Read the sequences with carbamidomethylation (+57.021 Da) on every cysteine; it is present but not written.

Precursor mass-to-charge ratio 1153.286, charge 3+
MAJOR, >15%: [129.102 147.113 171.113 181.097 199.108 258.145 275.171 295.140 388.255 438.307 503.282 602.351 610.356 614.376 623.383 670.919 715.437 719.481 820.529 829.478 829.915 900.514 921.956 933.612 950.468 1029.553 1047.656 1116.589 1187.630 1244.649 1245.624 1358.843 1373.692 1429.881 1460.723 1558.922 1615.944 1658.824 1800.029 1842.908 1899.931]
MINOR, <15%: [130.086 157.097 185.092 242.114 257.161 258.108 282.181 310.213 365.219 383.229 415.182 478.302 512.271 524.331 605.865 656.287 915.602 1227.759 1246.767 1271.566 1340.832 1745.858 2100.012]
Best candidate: KPVLPALTINPTIAEGPSPTSEGASEANLVDLQK
Estimated confidence: 0.99
Monoisotopic mass: 3456.8352 Da; Bond coverage: 26 of 33; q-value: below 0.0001; Protein match: Dual specificity mitogen-activated protein kinase kinase 2 (MAP2K2, P36507); Location: 6-39; Species: Homo sapiens
Peaks accounted for: 129.102: y1-H2O+ | 130.086: y1-NH3+ | 147.113: y1+ | 157.097: internal-PS-CO | 171.113: internal-PT-CO | 181.097: internal-PT-H2O | 185.092: internal-PS | 199.108: internal-PT | 242.114: internal-GPS | 257.161: y2-H2O+ | 258.108: internal-AEG | 258.145: y2-NH3+ | 275.171: y2+ | 282.181: internal-LPA | 310.213: internal-PVL | 383.229: internal-PALT | 388.255: y3+ | 415.182: internal-PTSE | 438.307: b4+ | 478.302: internal-PVLPA | 503.282: y4+ | 512.271: internal-PTIAE | 524.331: b10++ | 602.351: y5+ | 610.356: internal-PALTIN | 614.376: b12-H2O++ | 623.383: b12++ | 670.919: b13-H2O++ | 715.437: y6+ | 719.481: b7+ | 820.529: b8+ | 829.478: y7+ | 829.915: y16++ | 900.514: y8+ | 915.602: b9-H2O+ | 921.956: y18++ | 933.612: b9+ | 950.468: y19++ | 1029.553: y9+ | 1047.656: b10+ | 1116.589: y10+ | 1187.630: y11+ | 1244.649: y12+ | 1340.832: b13-H2O+ | 1358.843: b13+ | 1373.692: y13+ | 1429.881: b14+ | 1460.723: y14+ | 1558.922: b15+ | 1615.944: b16+ | 1658.824: y16+ | 1745.858: y17+ | 1800.029: b18+ | 1842.908: y18+ | 1899.931: y19+ | 2100.012: y21+

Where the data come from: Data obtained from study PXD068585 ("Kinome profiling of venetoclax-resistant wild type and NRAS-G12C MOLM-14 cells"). The sample analysed here came from Homo sapiens. Experimental condition: strain: MOLM-14; material: cells; genotype: NRAS G12C; extract: multiplexed kinase inhibitor bead enrichment. For digestion, trypsin was used. Acquisition: HCD on Q Exactive HF.